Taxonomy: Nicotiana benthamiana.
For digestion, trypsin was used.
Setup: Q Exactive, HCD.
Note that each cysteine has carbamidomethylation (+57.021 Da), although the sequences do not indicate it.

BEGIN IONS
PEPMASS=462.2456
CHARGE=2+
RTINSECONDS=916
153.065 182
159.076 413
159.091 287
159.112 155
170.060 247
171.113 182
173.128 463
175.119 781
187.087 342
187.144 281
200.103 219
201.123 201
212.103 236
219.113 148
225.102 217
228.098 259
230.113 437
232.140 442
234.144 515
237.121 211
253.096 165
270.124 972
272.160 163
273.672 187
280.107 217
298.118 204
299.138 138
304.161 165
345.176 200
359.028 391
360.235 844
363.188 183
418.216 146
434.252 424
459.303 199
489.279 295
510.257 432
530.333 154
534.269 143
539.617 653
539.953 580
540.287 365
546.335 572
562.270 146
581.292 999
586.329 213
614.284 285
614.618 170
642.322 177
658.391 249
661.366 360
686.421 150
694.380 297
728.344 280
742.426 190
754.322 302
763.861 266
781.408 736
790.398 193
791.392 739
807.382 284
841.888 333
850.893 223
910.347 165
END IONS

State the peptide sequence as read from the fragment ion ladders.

The precursor at m/z 462.2456, charge 2+, has a neutral mass of 922.477 Da.

The y ladder begins at 19.018 (water plus a proton) and is read from the C-terminus:
y2 234.144: +215.126 = perhaps K + S (order unknown)
y3 363.188: +129.044 = E
y4 510.257: +147.069 = F
y5 581.292: +71.035 = A
y6 694.380: +113.088 = L/I
y7 781.408: +87.028 = S
The gap from the last y ion to the whole peptide (MH+) is 142.08, which corresponds to maybe A + A

Reading, N- to C-terminus: [142.08]SLAFE[215.126] (unresolved stretches are given as masses). Mass does not tell L from I, so L stands for either.

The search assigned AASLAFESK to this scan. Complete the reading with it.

- AA: calculated 142.074, observed 142.08
- SK: calculated 215.127, observed 215.126
The whole peptide comes to 922.476 Da, against 922.477 measured.

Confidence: very strong
Interpreted peaks: 234.14: y2; 363.19: y3; 510.26: y4; 581.29: y5; 694.38: y6; 781.41: y7; 230.11: b3; 345.18: y3-18; 418.22: y8-17^2+; 212.10: b3-18; 272.16: int. ASL